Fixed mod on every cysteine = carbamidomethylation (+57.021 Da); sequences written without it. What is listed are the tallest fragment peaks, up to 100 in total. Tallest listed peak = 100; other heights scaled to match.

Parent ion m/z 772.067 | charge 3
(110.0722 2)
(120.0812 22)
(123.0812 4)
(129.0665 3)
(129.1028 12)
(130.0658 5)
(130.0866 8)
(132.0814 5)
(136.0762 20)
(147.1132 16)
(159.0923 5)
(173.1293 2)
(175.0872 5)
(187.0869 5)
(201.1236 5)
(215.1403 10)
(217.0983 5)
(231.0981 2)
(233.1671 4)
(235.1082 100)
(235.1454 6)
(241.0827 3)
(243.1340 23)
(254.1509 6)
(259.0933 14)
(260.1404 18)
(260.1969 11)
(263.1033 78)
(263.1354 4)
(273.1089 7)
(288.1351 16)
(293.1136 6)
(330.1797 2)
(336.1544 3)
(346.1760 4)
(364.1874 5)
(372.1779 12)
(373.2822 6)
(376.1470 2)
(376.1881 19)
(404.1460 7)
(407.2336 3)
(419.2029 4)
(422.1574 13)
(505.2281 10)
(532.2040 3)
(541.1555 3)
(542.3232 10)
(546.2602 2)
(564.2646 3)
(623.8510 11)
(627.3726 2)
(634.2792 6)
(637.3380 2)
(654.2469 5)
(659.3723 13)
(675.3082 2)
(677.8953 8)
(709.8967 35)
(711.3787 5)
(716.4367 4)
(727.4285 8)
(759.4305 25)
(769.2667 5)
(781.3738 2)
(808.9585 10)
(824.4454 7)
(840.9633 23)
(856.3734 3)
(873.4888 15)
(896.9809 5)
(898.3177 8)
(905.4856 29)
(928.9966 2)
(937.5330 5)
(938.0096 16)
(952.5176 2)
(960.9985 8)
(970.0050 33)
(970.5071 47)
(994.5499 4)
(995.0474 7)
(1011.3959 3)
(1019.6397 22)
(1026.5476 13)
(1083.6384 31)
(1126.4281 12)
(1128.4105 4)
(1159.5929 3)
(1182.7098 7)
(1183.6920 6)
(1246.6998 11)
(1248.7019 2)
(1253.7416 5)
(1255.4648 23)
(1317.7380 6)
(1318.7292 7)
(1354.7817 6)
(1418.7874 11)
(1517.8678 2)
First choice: DFIEEYVTAYPNRPM(+15.99)VLLK, 0.99
PTMs: oxidation on M15
Calculated mass: 2313.1715 Da
Explained intensity: 78%
Bond coverage: 13 of 18
Protein's organism: Homo sapiens
Order taken from the database: D1-F2, P11-R13, P14-V16
Explained peaks: 120.0812 immonium F, 129.1028 y(1)-H2O, 130.0866 y(1)-NH3, 136.0762 immonium Y, 147.1132 y(1), 173.1293 internal-VT-CO, 201.1236 internal-VT, 215.1403 internal-IE-CO, 231.0981 internal-EE-CO, 235.1082 a(2), 241.0827 internal-EE-H2O, 243.1340 internal-IE, 259.0933 internal-EE, 260.1969 y(2), 263.1033 b(2), 293.1136 internal-EY, 336.1544 internal-TAY, 346.1760 internal-YVT-H2O, 364.1874 internal-YVT, 372.1779 internal-IEE, 373.2822 y(3), 376.1881 b(3), 404.1460 internal-EEY-H2O, 422.1574 internal-EEY, 505.2281 b(4), 542.3232 y(9)++, 623.8510 y(10)++, 627.3726 y(11)-CH4SO++, 634.2792 b(5), 659.3723 y(11)++, 677.8953 y(12)-CH4SO++, 709.8967 y(12)++, 716.4367 y(6), 727.4285 y(13)-CH4SO++, 759.4305 y(13)++, 808.9585 y(14)-CH4SO++, 840.9633 y(14)++, 873.4888 y(15)-CH4SO++, 905.4856 y(15)++, 938.0096 y(16)-CH4SO++, 960.9985 y(16)-H2O++, 970.0050 y(16)++, 970.5071 y(16)++ iso1, 994.5499 y(17)-CH4SO++, 995.0474 y(17)-CH4SO++ iso1, 1019.6397 y(9)-CH4SO, 1026.5476 y(17)++, 1083.6384 y(9), 1182.7098 y(10)-CH4SO, 1246.6998 y(10), 1253.7416 y(11)-CH4SO, 1317.7380 y(11), 1354.7817 y(12)-CH4SO, 1418.7874 y(12), 1517.8678 y(13)

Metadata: This one is from Homo sapiens. The sample was digested using trypsin. For these spectra the fragmentation method was HCD.